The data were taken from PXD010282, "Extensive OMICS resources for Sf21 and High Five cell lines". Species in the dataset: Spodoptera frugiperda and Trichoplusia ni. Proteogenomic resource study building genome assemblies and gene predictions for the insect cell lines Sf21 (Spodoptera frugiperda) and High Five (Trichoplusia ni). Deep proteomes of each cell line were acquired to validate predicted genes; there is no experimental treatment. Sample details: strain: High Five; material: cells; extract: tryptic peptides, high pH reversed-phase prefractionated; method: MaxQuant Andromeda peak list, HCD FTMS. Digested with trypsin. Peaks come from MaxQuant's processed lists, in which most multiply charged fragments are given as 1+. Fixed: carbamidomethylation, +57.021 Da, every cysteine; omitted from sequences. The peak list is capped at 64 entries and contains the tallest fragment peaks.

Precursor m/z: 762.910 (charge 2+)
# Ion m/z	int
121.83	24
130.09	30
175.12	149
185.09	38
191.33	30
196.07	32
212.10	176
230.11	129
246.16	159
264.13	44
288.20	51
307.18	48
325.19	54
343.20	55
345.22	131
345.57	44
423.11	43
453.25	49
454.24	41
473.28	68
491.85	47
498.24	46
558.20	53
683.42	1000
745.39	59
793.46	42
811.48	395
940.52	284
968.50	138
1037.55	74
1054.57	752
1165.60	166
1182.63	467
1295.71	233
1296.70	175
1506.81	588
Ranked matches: {"QTLQNEQPLQVAR": "secure"}
Modified residues: none | Backbone bonds with an ion: 10 of 12 | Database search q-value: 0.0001 | Residues the ladder does not order: Q1-T2, P8-L9
Marked peaks: {"y6": 683.42, "y9": 1054.57, "y10": 1182.63, "y7": 811.48, "y8": 940.52, "y11": 1295.71, "b2-H2O": 212.10, "y10-NH3": 1165.60, "y2": 246.16, "y1": 175.12, "y3": 345.22, "b2": 230.11, "y9-NH3": 1037.55, "y4": 473.28, "b3": 343.20, "b3-H2O": 325.19, "b4-H2O": 453.25, "b4-NH3": 454.24}